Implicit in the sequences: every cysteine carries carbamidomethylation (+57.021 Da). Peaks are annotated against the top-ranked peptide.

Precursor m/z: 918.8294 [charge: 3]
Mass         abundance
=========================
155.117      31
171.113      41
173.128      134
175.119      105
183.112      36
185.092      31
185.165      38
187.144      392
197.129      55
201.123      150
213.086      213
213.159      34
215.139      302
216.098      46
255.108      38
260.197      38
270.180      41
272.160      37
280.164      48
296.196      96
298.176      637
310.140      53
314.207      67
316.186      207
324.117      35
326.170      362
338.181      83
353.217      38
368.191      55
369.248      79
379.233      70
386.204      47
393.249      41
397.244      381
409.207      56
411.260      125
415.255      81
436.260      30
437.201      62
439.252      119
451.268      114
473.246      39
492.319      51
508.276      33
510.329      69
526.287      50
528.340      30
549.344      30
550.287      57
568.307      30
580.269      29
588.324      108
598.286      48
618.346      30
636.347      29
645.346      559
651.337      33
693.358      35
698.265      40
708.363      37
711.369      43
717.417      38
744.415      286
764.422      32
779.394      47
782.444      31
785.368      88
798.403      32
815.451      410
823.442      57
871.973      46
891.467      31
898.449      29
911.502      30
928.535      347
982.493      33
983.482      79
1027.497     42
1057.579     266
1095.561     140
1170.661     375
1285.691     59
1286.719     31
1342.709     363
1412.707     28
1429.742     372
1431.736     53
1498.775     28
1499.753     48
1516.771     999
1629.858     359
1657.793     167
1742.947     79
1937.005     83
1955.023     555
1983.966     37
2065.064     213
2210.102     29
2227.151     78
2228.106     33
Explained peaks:
int. LG	171.11
int. TV-CO	173.13
y1	175.12
int. TV-H2O	183.11
int. PD-CO	185.09
int. VL-CO	185.17
a2	187.14
b2-H2O	197.13
int. TV	201.12
int. PD	213.09
int. VL	213.16
b2	215.14
int. SQ	216.10
int. VLG	270.18
int. LTV-H2O	296.20
b3-H2O	298.18
int. LTV	314.21
b3	316.19
int. PDL	326.17
y2	338.18
int. LGSQ	386.20
b4-H2O	397.24
b4	415.26
int. PDLL	439.25
y3	451.27
b5-H2O	510.33
int. PDLLS	526.29
b5	528.34
y4	588.32
y5	645.35
y6	744.42
b8-H2O	782.44
y7	815.45
y16^2	871.97
y8-NH3	911.50
y8	928.54
y9	1057.58
y10	1170.66
y11	1285.69
y12	1342.71
y13-NH3	1412.71
y13	1429.74
y14-H2O	1498.78
y14-NH3	1499.75
y14	1516.77
y15	1629.86
y16	1742.95
y18-H2O	1937.01
y18	1955.02
y19-H2O	2065.06
y21-NH3	2210.10
y21	2227.15
Rank 1: TLTVLGSQPDLLSSGDLELAVGHLYR
Estimated confidence: 99%
Modifications: none; Monoisotopic mass: 2753.4600 Da; Error: +2.3 ppm; Explained intensity: 80%; Bond coverage: 21 of 25

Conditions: The biological source of the sample is Cricetulus griseus. Digestion of the proteins employed trypsin. These spectra were measured on Q Exactive HF. The peak lists were processed by MaxQuant, which moves fragments of known charge to their 1+ m/z.